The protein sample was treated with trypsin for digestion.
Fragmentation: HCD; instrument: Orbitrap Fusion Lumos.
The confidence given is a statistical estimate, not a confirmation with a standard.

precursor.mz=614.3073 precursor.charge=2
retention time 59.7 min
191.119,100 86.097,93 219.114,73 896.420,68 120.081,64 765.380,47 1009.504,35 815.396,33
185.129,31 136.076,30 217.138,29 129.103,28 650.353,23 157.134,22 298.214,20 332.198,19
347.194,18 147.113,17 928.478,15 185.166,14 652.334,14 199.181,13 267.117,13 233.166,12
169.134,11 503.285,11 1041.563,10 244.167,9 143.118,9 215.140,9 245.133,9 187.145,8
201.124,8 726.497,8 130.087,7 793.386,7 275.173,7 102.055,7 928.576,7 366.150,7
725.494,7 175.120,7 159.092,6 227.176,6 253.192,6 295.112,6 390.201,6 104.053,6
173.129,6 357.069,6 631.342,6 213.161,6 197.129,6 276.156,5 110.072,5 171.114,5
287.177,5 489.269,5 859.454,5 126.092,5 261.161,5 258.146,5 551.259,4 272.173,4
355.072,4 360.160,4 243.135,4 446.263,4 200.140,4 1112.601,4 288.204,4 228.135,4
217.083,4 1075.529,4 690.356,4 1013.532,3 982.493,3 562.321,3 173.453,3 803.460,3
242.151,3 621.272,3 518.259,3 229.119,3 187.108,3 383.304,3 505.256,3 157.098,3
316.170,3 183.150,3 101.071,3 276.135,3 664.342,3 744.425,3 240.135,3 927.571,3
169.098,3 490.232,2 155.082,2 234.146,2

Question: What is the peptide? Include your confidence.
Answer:
* AFIMDFGVAEK	99%

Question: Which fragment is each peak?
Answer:
86.097 → imm(L/I)
102.055 → imm(E)
104.053 → imm(M)
120.081 → imm(F)
129.103 → y1-H2O
130.087 → y1-NH3
143.118 → int. VA-CO
147.113 → y1
157.098 → int. GV
171.114 → int. VA
191.119 → a2
217.138 → int. IM-CO
219.114 → b2
228.135 → int. GVA
233.166 → int. FI-CO
245.133 → int. IM
258.146 → y2-H2O
261.161 → int. FI
276.156 → y2
332.198 → b3
347.194 → y3
360.160 → int. IMD
446.263 → y4
503.285 → y5
505.256 → y9++
650.353 → y6
765.380 → y7
896.420 → y8
1009.504 → y9
Probable second peptide in the scan: IALLYYVDGAK, 2+, precursor 613.34. Ions: b2 185.129, y3 275.173, b3 298.214, y4 390.201, y5 489.269, y6 652.334, y7 815.396, y8 928.478, y9 1041.563, y10 1112.601